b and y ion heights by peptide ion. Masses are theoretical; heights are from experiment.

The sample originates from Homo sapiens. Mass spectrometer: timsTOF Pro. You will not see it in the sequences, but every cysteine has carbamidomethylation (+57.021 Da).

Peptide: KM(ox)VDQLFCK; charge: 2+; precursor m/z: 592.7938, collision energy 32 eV
276.14; 37 <b2>
307.14; 100 <y2>
375.21; 68 <b3>
454.21; 90 <y3>
490.23; 64 <b4>
567.30; 56 <y4>
618.29; 61 <b5>
695.35; 57 <y5>
731.38; 83 <b6>
810.38; 66 <y6>
878.44; 64 <b7>
909.45; 79 <y7>
1038.47; 21 <b8>
1056.49; 49 <y8>

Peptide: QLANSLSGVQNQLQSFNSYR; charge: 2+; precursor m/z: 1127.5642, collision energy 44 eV
313.19; 44 <b3>
425.21; 56 <y3>
514.26; 100 <b5>
539.26; 59 <y4>
627.35; 46 <b6>
686.33; 30 <y5>
714.38; 24 <b7>
773.36; 37 <y6>
870.47; 49 <b9>
901.42; 53 <y7>
1240.63; 23 <b12>
1384.66; 88 <y11>
1483.73; 60 <y12>

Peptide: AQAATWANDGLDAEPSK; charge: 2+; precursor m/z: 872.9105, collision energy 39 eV
271.14; 100 <b3>
331.20; 46 <y3>
342.18; 41 <b4>
443.22; 41 <b5>
531.28; 51 <y5>
629.30; 44 <b6>
646.30; 36 <y6>
700.34; 43 <b7>
816.41; 24 <y8>
1045.48; 37 <y10>
1116.52; 33 <y11>
1403.64; 23 <y13>
1474.68; 10 <y14>